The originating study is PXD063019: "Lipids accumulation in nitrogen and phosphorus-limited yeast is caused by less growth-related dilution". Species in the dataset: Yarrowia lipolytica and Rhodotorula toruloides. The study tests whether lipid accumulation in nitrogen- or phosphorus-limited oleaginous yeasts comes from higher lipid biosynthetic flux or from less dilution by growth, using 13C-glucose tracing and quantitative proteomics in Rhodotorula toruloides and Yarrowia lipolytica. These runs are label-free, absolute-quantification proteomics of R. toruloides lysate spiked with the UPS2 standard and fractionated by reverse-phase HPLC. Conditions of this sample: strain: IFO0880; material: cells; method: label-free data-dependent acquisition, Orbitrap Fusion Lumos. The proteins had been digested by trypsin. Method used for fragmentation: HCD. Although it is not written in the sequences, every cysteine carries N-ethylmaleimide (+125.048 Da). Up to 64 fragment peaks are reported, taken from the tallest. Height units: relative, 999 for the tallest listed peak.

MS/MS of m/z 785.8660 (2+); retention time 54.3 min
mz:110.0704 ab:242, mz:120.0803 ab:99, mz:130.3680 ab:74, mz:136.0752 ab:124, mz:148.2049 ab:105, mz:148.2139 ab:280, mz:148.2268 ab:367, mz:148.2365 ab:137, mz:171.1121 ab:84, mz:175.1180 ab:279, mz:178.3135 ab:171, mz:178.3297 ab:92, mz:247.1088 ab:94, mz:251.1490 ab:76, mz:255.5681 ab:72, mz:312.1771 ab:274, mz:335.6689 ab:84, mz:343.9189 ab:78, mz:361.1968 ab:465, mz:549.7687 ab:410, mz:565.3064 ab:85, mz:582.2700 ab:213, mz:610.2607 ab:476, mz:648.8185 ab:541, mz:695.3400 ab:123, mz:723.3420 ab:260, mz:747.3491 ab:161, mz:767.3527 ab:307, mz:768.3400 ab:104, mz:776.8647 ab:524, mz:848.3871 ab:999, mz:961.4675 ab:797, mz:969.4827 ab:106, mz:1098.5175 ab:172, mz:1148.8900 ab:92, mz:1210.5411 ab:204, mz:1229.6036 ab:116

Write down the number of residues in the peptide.
Length: 12 residues.

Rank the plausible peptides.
{"(pyro)-QYPTHLTEQEWR": 0.99}

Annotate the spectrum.
110.0704 -> imm. H, 136.0752 -> imm. Y, 175.1180 -> y1, 247.1088 -> a2, 251.1490 -> int(HL), 361.1968 -> y2, 549.7687 -> y8(2+), 610.2607 -> b5, 648.8185 -> y10(2+), 723.3420 -> b6, 747.3491 -> y5, 776.8647 -> p-H2O(2+), 848.3871 -> y6, 961.4675 -> y7, 1098.5175 -> y8, 1210.5411 -> b10